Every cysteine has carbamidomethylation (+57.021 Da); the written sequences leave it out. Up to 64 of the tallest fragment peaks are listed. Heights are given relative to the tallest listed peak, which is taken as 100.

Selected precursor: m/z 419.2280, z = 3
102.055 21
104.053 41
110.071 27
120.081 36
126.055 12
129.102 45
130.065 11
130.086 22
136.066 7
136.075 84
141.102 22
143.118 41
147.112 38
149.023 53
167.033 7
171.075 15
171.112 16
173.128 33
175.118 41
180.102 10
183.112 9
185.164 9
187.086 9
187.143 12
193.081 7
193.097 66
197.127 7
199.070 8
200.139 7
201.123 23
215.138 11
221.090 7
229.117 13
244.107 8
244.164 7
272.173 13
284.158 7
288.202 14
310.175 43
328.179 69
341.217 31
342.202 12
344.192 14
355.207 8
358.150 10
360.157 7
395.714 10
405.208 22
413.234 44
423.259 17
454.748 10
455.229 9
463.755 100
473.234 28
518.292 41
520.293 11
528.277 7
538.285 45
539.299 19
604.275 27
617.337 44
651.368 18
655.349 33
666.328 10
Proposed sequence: ESITGLHLTER
Assignment confidence: confident, 99%
Not ruled out: none found
Chemical formula: C53H90N16O19
Cleavages seen: 7 of 10
Measured neutral mass: 1254.662 Da
Order taken from the database: E1-S2, G5-L6, T9-E10
Ions assigned:
102.055 21 a1+
104.053 41 n/a
110.071 27 imm(H)
120.081 36 n/a
126.055 12 n/a
129.102 45 n/a
130.065 11 n/a
130.086 22 n/a
136.066 7 n/a
136.075 84 n/a
141.102 22 n/a
143.118 41 n/a
147.112 38 n/a
149.023 53 n/a
167.033 7 n/a
171.075 15 n/a
171.112 16 n/a
173.128 33 n/a
175.118 41 y1+
180.102 10 n/a
183.112 9 n/a
185.164 9 n/a
187.086 9 n/a
187.143 12 n/a
193.081 7 n/a
193.097 66 n/a
197.127 7 n/a
199.070 8 b2-H2O+
200.139 7 n/a
201.123 23 n/a
215.138 11 n/a
221.090 7 n/a
229.117 13 n/a
244.107 8 n/a
244.164 7 n/a
272.173 13 n/a
284.158 7 n/a
288.202 14 n/a
310.175 43 n/a
328.179 69 y5++
341.217 31 n/a
342.202 12 n/a
344.192 14 n/a
355.207 8 n/a
358.150 10 n/a
360.157 7 n/a
395.714 10 n/a
405.208 22 y3+
413.234 44 y7++
423.259 17 n/a
454.748 10 y8-H2O++
455.229 9 n/a
463.755 100 y8++
473.234 28 n/a
518.292 41 y4+
520.293 11 y9++
528.277 7 n/a
538.285 45 n/a
539.299 19 n/a
604.275 27 n/a
617.337 44 n/a
651.368 18 n/a
655.349 33 y5+
666.328 10 n/a
Probably co-isolated: KSGAEMIDLYK, charge 3, m/z 418.88; its peaks: y1+ 147.112, y2+ 310.175, b4+ 344.192, y3+ 423.259, b5+ 473.234, y4+ 538.285, b6+ 604.275, y5+ 651.368

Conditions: The sample derives from Marchantia polymorpha. Sample conditions: run type: fraction series; material: thallus with rhizoids; pooled conditions: Tak-1, Tak-2, Mpfer-1, Mpmri-1; extract: strong cation exchange fractionation; fraction: SCX fraction 7. Proteolysis was carried out with trypsin. Instrument: Q Exactive Plus, HCD.